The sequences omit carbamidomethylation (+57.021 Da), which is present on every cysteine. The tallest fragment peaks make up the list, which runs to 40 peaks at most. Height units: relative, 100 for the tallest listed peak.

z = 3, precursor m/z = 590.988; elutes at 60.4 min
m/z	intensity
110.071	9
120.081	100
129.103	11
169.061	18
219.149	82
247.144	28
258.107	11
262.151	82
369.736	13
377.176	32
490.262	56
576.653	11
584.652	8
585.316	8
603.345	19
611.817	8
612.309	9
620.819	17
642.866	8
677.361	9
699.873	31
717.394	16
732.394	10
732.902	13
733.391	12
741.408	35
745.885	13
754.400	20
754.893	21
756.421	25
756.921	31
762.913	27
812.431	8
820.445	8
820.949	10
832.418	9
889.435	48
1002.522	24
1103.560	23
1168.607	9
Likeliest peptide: FVK(carb)LHTLGDNLLDSR (90%)
Elemental formula: C78H127N23O24; Theoretical neutral mass: 1769.9424 Da; Backbone bonds with an ion: 13 of 14; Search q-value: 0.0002; Organism: Homo sapiens; Neutral mass: 1769.942 Da; Residues the ladder does not order: S14-R15
Assigned peaks:
120.081	imm. F
219.149	a2
262.151	y2
490.262	y4
889.435	y8
377.176	y3
247.144	b2
762.913	y13++
1002.522	y9
1103.560	y10
754.400	y13-NH3++
603.345	y5
620.819	y11++
717.394	y6
677.361	y12++
110.071	imm. H
832.418	y7
612.309	y11-NH3++
1168.607	b10
812.431	y14++
611.817	y11-H2O++
585.316	precursor-NH3+++

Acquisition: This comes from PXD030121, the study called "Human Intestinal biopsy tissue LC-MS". Sample: Homo sapiens. The sample was digested using trypsin. Mass spectrometer Orbitrap Exploris 480, fragmentation HCD.